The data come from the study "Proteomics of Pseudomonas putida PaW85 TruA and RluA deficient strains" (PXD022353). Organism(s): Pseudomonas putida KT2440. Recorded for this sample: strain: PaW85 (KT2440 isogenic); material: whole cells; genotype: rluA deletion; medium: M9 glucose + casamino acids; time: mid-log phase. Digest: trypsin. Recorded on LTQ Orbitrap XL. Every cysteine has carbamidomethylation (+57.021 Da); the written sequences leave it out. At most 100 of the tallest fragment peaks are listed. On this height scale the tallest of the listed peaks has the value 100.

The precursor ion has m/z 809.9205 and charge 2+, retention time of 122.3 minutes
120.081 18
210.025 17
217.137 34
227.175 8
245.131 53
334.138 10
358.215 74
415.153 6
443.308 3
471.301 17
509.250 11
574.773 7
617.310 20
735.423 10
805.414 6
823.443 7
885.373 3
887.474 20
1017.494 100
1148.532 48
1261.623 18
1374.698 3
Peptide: MILIMPDNSTAERK
Estimated probability: 90%
Modifications: none
Chemical formula: C68H119N19O22S2
Calculated mass: 1617.8218 Da
Precursor mass error: +2.8 ppm
Bond coverage: 5 of 13
From protein: Cysteine synthase (cysM, Q88MC0)
Location: 91-104
Protein's organism: Pseudomonas putida
Observed mass: 1617.826 Da
Fragment annotation: 217.137 a2+, 227.175 int. IL, 245.131 b2+, 358.215 b3+, 471.301 b4+, 509.250 y9++, 574.773 y10++, 805.414 y7+, 1017.494 y9+, 1148.532 y10+, 1261.623 y11+, 1374.698 y12+